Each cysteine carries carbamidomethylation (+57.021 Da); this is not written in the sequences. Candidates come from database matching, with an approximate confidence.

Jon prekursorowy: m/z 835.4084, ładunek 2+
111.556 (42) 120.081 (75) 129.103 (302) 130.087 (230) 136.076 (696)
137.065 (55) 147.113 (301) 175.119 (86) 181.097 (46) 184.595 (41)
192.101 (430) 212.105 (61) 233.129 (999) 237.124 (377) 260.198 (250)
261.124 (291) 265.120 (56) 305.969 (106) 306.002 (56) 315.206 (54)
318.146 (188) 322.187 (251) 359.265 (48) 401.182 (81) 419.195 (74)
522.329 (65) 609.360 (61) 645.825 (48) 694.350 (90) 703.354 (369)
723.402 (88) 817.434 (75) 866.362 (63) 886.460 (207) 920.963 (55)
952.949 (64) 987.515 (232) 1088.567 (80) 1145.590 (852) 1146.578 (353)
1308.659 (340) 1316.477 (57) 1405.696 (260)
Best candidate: YTPYGTTYNSYVLK
Confidence: 99%
Other candidates: n/a
Molecular formula: C79H112N16O24 | Monoisotopic mass: 1668.8035 Da | Precursor error: -0.8 ppm | Matched intensity: 76% | From protein: Oxidoreductase (CD630_16230, Q186H7) | Position in protein: 30-43 | Neutral mass: 1668.802 Da | Cleavage: one end was not made by the enzyme
Fragment matches: 147.113 y(1) | 260.198 y(2) | 359.265 y(3) | 522.329 y(4) | 609.360 y(5) | 723.402 y(6) | 886.460 y(7) | 987.515 y(8) | 1088.567 y(9) | 1145.590 y(10) | 1308.659 y(11) | 1405.696 y(12) | 703.354 y(12)²⁺ | 265.120 b(2) | 129.103 y(1)-H2O | 130.087 y(1)-NH3 | 645.825 y(11)-H2O²⁺ | 694.350 y(12)-H2O²⁺ | 237.124 a(2) | 233.129 PY-CO internal | 261.124 PY internal | 318.146 PYG internal | 419.195 TPYG internal | 136.076 imm Y

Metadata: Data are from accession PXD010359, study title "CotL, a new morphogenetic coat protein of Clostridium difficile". Origin (species): Clostridioides difficile 630. Experimental condition: strain: 630; material: spores; extract: total spore proteins, urea 8 M. Enzyme: trypsin. The instrument was Q Exactive HF, and the fragmentation method was HCD.